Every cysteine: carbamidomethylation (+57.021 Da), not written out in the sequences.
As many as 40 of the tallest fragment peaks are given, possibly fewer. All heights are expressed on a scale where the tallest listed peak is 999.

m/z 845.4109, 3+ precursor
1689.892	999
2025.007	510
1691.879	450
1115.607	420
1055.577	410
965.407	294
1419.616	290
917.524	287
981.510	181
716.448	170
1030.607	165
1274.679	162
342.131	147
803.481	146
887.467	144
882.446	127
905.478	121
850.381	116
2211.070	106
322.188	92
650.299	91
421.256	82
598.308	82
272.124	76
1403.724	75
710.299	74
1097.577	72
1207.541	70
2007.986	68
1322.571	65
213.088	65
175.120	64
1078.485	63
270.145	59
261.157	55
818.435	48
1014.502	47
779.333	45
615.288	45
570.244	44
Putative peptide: KLDSFLNSPLPDEIDAESTGEEK
ID confidence: good, 90%
Modified residues: none
Elemental formula: C109H172N26O43
Theoretical neutral mass: 2533.2072 Da
Error: +1.5 ppm
Bond coverage: 10 of 22
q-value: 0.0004
Protein: Chloride intracellular channel protein (clic5a, Q5U3P5)
Position in protein: 143-165
Taxon: Danio rerio
Stretches of unproven order: K1-N7, P9-L10, S18-K23
Annotation:
| m/z | ion |
|---|---|
| 342.131 | int(PDE) |
| 570.244 | int(PDEID) |
| 650.299 | y6 |
| 710.299 | y13 2+ |
| 779.333 | y7 |
| 818.435 | b7 |
| 850.381 | y8 |
| 887.467 | b8-H2O |
| 905.478 | b8 |
| 965.407 | y9 |
| 1078.485 | y10 |
| 1097.577 | b10-H2O |
| 1115.607 | b10 |
| 1207.541 | y11 |
| 1322.571 | y12 |
| 1419.616 | y13 |

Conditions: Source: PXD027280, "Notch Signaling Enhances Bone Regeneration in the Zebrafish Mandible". Taxonomy: Danio rerio. Recorded for this sample: material: regenerating mandible tissue. For digestion, trypsin was used. The experiment used Q Exactive HF as its mass spectrometer. Processing: isotope clusters collapsed and converted to charge 1; other peaks left as measured.